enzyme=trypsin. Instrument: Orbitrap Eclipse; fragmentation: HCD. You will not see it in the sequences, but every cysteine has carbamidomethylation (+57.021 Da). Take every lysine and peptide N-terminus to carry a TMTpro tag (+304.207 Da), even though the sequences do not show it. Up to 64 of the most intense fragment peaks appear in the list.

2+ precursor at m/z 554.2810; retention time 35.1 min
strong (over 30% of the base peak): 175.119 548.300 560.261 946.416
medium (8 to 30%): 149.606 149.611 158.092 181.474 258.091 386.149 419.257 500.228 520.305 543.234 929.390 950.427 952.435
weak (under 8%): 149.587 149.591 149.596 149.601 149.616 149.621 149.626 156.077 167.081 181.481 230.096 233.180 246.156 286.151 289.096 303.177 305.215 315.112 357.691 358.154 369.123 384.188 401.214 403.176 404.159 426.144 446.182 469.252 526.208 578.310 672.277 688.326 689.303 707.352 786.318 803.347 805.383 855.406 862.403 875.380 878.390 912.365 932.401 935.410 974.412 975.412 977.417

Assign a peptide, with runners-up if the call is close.
NEPCGAR (confidence 0.99)

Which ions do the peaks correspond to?
158.092: y1-NH3, 175.119: y1, 246.156: y2, 286.151: y3-NH3, 289.096: internal CGA, 303.177: y3, 305.215: intact tag, 315.112: internal PCG, 386.149: internal PCGA, 419.257: b1, 446.182: y4-NH3, 520.305: a2, 543.234: y5-NH3, 548.300: b2, 560.261: y5, 672.277: y6-NH3, 689.303: y6, 805.383: b4, 862.403: b5

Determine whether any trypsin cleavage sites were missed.
None present.

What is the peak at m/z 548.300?
m/z 548.300 is assigned as b2, that is, the first 2 residues (NE), charge 1+.

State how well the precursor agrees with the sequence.
Calc. m/z 554.2804, error +1.0 ppm.

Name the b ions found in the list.
b1, b2, b4 and b5.